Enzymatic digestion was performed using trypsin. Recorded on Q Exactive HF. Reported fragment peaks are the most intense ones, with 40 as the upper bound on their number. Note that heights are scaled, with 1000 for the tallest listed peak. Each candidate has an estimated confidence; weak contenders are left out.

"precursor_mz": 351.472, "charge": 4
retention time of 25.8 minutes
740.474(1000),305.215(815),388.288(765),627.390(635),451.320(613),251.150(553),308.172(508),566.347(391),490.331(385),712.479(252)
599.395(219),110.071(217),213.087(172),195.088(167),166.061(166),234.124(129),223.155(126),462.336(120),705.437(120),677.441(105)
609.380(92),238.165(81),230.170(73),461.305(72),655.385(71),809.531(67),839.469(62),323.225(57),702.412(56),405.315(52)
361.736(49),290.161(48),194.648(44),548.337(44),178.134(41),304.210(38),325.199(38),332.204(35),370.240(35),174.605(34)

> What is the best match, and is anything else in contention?
LHGK[TMTpro]PDK[TMTpro]
Confidence: 99%

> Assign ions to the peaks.
* 740.474 = b4
* 305.215 = intact tag
* 627.390 = int HGK[TMTpro]
* 451.320 = y1
* 251.150 = b2
* 308.172 = b3
* 566.347 = y2
* 490.331 = int GK[TMTpro]
* 712.479 = a4
* 110.071 = imm(H)
* 213.087 = int PD
* 195.088 = int HG
* 223.155 = a2
* 462.336 = int GK[TMTpro]-CO
* 702.412 = int GK[TMTpro]PD
* 361.736 = b4-H2O^2+
* 290.161 = b3-H2O
* 548.337 = y2-H2O
* 332.204 = y3^2+